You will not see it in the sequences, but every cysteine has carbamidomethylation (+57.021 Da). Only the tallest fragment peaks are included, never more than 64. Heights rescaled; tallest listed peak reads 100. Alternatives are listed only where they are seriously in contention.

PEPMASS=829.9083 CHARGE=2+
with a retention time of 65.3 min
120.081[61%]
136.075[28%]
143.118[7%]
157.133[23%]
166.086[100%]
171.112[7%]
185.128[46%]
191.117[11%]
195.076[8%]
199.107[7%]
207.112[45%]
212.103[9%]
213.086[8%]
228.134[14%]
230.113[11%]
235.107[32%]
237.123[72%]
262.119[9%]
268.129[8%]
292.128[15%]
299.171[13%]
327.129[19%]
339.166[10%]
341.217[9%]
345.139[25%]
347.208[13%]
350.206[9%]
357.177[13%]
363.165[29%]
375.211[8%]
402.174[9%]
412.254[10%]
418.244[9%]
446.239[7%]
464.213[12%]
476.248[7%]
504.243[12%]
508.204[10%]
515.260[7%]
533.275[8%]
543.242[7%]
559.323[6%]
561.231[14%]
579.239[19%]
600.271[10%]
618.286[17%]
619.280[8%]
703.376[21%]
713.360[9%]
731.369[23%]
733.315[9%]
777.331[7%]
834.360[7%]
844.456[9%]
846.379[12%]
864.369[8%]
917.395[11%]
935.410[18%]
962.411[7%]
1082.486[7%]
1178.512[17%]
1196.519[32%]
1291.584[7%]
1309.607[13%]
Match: AYQTDPTSAFGGIIAF
Confidence in the match: 99%
Other possibilities: -
Modified residues: none
Molecular formula: C77H111N17O24
Calculated mass: 1657.7988 Da
Share of listed intensity explained: 74%
Neutral mass: 1657.802 Da
Fragment matches: 120.081 = immonium F; 136.075 = immonium Y; 143.118 = internal-GI-CO; 157.133 = internal-IA-CO; 166.086 = y1; 171.112 = internal-GI; 185.128 = internal-IA; 199.107 = internal-PT; 207.112 = a2; 212.103 = internal-QT-H2O; 213.086 = internal-DP; 228.134 = internal-GGI; 230.113 = internal-QT; 235.107 = b2; 237.123 = y2; 262.119 = internal-FGG; 292.128 = internal-YQ; 327.129 = internal-QTD-H2O; 341.217 = internal-GGII; 345.139 = internal-QTD; 350.206 = y3; 357.177 = internal-PTSA; 363.165 = b3; 464.213 = b4; 504.243 = internal-PTSAF; 508.204 = internal-YQTD; 561.231 = b5-H2O; 579.239 = b5; 864.369 = b8; 917.395 = b9-H2O; 935.410 = b9; 1082.486 = b10; 1178.512 = b12-H2O; 1196.519 = b12; 1291.584 = b13-H2O; 1309.607 = b13

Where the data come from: Protease used: trypsin. The fragmentation method was HCD, and the measurements were made on Q Exactive.